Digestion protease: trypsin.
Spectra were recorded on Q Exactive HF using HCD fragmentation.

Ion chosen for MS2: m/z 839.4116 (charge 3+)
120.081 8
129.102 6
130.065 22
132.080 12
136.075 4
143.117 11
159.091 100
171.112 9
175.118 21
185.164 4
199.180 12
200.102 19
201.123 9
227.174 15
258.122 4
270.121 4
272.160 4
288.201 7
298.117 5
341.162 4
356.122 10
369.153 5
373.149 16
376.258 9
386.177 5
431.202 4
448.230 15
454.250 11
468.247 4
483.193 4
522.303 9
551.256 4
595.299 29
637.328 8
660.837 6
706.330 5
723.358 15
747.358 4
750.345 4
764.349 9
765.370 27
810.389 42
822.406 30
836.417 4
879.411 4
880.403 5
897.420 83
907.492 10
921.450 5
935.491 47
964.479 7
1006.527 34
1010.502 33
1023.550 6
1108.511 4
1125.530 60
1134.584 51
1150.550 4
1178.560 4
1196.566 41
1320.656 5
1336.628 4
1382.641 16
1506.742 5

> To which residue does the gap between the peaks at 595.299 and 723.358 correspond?
The difference is 128.059, which corresponds to glutamine (Q), residue mass 128.059.

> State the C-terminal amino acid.
The residue is arginine (R).

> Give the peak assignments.
Imm-F 120.081
a2 143.117
Imm-W 159.091
b2 171.112
y1 175.118
int AQ 200.102
int VT 201.123
int WA 258.122
b3 272.160
y2 288.201
int WAD 373.149
int AQW 386.177
y3-NH3 431.202
y3 448.230
b9^2+ 468.247
b5 522.303
y4 595.299
b6 637.328
b12^2+ 660.837
y5-NH3 706.330
y5 723.358
y6 810.389
b8 822.406
y7-H2O 879.411
y7 897.420
a9 907.492
b9 935.491
b10 1006.527
y8 1010.502
y9-NH3 1108.511
y9 1125.530
b11 1134.584
y10-H2O 1178.560
y10 1196.566
b12 1320.656
y11 1382.641

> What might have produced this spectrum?
AVTLHDQGIAQWADLSSQFC(+57.02)LR
Certainty: secure, 99%

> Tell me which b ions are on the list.
b2, b3, b5, b6, b8, b9, b10, b11 and b12.